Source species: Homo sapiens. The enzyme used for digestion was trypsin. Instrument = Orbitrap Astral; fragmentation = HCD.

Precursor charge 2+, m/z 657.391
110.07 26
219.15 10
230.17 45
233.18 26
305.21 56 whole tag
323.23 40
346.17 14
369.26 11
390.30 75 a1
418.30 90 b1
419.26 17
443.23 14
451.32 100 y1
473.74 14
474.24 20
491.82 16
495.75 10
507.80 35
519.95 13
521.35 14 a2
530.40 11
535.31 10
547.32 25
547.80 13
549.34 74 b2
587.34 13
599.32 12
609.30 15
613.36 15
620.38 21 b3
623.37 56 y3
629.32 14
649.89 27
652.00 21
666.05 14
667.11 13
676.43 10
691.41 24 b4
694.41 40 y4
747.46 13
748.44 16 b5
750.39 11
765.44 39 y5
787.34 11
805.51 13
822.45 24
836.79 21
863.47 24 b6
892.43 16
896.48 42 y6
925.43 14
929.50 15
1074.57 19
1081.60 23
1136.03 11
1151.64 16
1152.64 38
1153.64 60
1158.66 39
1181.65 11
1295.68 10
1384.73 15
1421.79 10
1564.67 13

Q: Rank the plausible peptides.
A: (tmtpro)-LMAAGDK(tmtpro)
Estimated probability: 0.99

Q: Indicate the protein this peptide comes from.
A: Parvalbumin alpha (PVALB, P20472), residues 86 to 92.

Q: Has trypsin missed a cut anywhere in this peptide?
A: No, none.

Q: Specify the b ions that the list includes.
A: b1, b2, b3, b4, b5 and b6.